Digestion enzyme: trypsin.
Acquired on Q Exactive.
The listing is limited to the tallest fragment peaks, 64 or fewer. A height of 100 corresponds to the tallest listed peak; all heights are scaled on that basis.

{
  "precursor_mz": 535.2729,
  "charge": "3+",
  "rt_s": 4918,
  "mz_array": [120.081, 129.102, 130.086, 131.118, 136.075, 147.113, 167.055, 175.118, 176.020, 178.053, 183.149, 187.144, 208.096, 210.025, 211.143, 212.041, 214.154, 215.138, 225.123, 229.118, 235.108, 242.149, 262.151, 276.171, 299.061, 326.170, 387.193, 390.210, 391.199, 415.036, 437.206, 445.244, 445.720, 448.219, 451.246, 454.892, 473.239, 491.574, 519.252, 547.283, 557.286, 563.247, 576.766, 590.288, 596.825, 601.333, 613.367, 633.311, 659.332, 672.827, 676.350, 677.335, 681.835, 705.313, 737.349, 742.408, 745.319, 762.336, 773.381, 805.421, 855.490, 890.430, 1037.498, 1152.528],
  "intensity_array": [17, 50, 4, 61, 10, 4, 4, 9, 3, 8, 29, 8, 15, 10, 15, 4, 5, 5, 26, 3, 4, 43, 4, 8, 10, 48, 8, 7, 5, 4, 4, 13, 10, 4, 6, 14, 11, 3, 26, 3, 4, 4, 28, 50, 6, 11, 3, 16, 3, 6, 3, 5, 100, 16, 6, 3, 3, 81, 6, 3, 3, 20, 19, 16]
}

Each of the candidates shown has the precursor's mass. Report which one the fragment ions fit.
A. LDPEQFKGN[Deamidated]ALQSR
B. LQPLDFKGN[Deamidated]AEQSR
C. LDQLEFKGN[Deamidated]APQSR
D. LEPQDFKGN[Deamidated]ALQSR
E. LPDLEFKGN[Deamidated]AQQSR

The answer is B.

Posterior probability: 99%
Marked peaks:
681.835  y12++
762.336  y7
590.288  y5
326.170  int PLD
242.149  b2
183.149  int PL-CO
576.766  y10++
519.252  y4
225.123  b2-NH3
890.430  y8
1037.498  y9
120.081  imm F
1152.528  y10
705.313  y6
633.311  y11++
211.143  int PL
454.892  y12+++
601.333  int PLDFK
473.239  int PLDF
445.720  y8++
175.118  y1
276.171  int FK
390.210  y3
737.349  y13-NH3++
672.827  y12-H2O++
391.199  int DFK
214.154  a2
262.151  y2
448.219  int DFKG
437.206  y8-NH3++
229.118  int LD